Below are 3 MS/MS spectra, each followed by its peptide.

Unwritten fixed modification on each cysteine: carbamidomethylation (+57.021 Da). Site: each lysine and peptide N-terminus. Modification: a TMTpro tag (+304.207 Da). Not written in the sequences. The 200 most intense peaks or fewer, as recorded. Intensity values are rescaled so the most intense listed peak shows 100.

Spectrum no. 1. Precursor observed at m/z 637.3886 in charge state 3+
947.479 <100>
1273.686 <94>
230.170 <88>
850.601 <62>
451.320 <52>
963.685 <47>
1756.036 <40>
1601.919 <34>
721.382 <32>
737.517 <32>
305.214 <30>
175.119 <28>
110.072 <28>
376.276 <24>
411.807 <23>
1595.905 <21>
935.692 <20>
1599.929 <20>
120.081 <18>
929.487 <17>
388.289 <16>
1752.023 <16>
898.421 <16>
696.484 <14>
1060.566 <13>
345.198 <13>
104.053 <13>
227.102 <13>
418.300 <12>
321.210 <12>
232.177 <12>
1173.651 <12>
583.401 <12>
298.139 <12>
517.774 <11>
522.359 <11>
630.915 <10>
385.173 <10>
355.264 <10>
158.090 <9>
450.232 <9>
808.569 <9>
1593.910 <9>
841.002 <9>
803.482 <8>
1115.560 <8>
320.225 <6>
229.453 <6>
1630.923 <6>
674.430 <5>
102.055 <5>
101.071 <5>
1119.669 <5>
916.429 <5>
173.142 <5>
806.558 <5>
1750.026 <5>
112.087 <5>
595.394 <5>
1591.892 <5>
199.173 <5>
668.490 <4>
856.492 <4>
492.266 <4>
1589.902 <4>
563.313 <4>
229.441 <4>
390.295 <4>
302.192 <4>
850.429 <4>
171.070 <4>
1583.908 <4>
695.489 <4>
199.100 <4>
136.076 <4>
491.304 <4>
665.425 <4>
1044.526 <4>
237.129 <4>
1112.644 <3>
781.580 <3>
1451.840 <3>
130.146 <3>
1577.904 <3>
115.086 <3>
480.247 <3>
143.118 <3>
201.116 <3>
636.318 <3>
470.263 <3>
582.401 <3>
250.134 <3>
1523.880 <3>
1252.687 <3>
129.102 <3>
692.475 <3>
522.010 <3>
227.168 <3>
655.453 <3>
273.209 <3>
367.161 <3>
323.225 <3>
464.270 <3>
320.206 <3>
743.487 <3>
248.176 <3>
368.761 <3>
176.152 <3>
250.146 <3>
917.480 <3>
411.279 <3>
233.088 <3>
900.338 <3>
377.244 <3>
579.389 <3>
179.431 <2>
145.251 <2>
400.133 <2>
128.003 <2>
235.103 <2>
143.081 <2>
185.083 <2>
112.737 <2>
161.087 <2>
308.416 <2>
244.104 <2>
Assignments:
y1+: 175.119
y4+: 450.232
y5+: 563.313
y7+: 721.382
y8+: 850.429
y9+: 947.479
y10+: 1060.566
y11+: 1173.651
b1+: 737.517
b2+: 850.601
b3+: 963.685
b5++: 595.394
b6++: 630.915
b7++: 674.430
y1-NH3+: 158.090
b4-NH3++: 522.359
b7-H2O++: 665.425
a3+: 935.692
int(PEA): 298.139
int(PEAS): 385.173
Imm-E: 102.055
Imm-R-NH3: 112.087
tag ion: 305.214
reporter ion: 130.146
Sequence: KLIPEASISTSR, very high
Modified residues: only the fixed ones; Elemental formula: C72[13C]14H150N18[15N]4O25; Backbone bonds with an ion: 9 of 11; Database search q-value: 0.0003; Stretches of unproven order: S9-S11

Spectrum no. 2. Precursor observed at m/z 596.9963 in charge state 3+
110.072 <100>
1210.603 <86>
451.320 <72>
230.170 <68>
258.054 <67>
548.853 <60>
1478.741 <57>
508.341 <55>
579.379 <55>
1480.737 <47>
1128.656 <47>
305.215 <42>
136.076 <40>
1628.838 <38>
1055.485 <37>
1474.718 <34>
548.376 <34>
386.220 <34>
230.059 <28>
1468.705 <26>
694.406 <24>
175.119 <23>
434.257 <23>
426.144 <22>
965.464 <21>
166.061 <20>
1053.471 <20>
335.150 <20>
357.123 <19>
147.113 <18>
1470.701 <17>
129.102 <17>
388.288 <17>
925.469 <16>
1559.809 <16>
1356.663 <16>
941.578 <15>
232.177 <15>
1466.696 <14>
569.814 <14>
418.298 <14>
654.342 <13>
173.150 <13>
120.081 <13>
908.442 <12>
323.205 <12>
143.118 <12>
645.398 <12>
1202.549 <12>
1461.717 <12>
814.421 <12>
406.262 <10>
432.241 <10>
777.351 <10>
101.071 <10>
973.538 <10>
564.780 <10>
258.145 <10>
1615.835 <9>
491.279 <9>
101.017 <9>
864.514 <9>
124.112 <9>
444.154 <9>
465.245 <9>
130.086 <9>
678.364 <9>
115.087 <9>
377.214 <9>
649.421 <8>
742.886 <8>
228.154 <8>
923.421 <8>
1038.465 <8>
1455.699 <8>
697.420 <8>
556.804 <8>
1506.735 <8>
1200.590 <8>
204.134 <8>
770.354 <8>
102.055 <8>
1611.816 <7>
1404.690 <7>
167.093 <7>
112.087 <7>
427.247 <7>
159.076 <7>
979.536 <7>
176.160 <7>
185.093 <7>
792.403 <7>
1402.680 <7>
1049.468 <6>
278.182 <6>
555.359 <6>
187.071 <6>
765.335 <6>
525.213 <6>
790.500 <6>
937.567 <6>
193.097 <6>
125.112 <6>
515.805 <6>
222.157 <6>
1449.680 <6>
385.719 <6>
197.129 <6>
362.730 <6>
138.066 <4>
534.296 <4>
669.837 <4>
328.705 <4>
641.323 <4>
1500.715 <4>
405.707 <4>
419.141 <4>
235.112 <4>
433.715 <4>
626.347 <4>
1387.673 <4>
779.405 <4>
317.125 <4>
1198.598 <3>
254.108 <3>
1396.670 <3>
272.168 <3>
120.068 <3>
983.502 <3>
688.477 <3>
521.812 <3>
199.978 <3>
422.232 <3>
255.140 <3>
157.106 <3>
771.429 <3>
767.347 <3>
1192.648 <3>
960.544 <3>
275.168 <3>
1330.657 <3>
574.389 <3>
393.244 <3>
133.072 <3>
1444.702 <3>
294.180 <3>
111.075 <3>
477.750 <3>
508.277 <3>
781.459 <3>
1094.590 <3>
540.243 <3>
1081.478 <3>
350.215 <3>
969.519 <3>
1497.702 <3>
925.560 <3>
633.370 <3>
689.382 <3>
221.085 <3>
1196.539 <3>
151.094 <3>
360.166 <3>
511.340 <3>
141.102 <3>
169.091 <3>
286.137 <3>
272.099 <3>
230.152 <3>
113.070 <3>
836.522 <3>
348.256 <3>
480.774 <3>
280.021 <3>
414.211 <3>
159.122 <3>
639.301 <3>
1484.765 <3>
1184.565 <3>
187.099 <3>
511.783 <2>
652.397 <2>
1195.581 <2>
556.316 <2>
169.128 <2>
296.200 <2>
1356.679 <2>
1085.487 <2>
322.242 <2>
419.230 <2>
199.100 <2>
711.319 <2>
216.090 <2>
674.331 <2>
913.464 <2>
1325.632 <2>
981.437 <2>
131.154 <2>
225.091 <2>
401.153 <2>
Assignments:
y1+: 451.320
y2+: 508.341
y3+: 579.379
y4+: 694.406
y6+: 864.514
y7+: 979.536
y10++: 678.364
b1+: 434.257
b2+: 491.279
b3+: 654.342
b5+: 925.469
b8+: 1210.603
b9++: 641.323
b10++: 669.837
b5-NH3+: 908.442
b6-NH3+: 965.464
a1+: 406.262
a3+: 626.347
Imm-E: 102.055
Imm-R-NH3: 112.087
Imm-Y: 136.076
tag ion: 305.215
Sequence: EGYRDGIDAGK, very high
Modified residues: only the fixed ones; Elemental formula: C65[13C]14H127N17[15N]4O25; Backbone bonds with an ion: 9 of 10; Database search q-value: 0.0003; Stretches of unproven order: G6-I7

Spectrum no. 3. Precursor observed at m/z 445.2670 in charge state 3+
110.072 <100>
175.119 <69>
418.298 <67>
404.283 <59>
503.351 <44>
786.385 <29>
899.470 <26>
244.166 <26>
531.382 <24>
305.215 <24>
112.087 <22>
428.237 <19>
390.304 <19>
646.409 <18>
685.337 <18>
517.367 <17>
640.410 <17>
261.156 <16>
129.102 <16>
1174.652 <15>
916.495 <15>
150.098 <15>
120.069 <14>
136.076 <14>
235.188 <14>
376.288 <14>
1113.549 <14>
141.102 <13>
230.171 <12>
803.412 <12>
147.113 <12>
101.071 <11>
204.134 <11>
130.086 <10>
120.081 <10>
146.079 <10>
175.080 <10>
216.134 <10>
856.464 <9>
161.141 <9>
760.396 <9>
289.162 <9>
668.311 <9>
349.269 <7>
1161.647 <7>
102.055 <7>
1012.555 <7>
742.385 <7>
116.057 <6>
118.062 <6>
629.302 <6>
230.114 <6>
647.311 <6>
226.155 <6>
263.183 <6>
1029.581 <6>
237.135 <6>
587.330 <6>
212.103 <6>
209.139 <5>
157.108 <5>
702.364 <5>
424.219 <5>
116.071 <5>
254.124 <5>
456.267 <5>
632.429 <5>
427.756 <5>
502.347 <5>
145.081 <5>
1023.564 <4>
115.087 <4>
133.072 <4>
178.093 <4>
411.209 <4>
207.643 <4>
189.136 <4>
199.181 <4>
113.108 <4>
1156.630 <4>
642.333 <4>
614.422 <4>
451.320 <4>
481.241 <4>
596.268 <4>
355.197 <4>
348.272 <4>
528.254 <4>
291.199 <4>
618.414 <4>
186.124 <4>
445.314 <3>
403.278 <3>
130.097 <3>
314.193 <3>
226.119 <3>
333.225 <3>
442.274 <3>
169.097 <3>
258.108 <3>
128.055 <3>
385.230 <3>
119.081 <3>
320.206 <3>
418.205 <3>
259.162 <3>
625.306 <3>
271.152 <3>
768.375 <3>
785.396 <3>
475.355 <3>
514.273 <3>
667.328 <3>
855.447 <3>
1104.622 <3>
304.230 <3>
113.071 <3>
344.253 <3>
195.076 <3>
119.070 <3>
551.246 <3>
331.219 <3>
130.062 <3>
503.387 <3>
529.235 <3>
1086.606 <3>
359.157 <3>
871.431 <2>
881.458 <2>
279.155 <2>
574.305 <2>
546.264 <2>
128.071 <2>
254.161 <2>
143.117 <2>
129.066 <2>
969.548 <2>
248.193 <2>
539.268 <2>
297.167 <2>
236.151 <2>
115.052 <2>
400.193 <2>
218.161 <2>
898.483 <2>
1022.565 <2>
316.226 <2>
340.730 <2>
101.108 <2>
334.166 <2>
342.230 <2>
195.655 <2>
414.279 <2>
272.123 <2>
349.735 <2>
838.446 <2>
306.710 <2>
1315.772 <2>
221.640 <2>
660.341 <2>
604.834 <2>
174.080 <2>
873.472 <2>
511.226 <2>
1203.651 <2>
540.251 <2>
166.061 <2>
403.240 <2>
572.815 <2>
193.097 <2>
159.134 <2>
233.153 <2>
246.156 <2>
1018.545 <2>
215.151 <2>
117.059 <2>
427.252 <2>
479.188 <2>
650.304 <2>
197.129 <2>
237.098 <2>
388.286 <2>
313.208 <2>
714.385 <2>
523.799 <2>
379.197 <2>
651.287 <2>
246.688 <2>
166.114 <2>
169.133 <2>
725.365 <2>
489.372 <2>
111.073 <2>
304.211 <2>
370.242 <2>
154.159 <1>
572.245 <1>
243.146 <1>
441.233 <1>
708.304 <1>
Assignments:
y1+: 175.119
y2+: 331.219
y2++: 166.114
y4+: 574.305
y5+: 702.364
y6+: 803.412
y7+: 916.495
b1+: 418.298
b2+: 531.382
b3+: 632.429
y1-H2O+: 157.108
y2-H2O+: 313.208
y2-NH3+: 314.193
y3-H2O+: 427.252
y3-NH3+: 428.237
y5-NH3+: 685.337
y6-H2O+: 785.396
y6-NH3+: 786.385
y7-H2O+: 898.483
y7-NH3+: 899.470
b3-H2O+: 614.422
a1+: 390.304
a2+: 503.387
int(TQE): 359.157
int(ENR): 400.193
int(QENR): 528.254
Imm-Q: 101.071
Imm-E: 102.055
Imm-R-NH3: 112.087
tag ion: 305.215
Sequence: LLTQENRR, high
Modified residues: only the fixed ones; Elemental formula: C50[13C]7H101N17[15N]2O17; Backbone bonds with an ion: 6 of 7; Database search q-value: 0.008; Stretches of unproven order: E5-N6

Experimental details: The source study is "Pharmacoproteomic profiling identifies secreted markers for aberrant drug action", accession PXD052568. Organism of origin: Homo sapiens. Secretome or cell samples prepared by SP3 with trypsin/LysC digestion, TMT or TMTpro labelling, and high-pH reversed-phase fractionation. Nano-LC C18 (50 cm) separation, data-dependent HCD on Q Exactive or Orbitrap Fusion Lumos. The sample: strain: HepaRG. Protease for the digest: trypsin.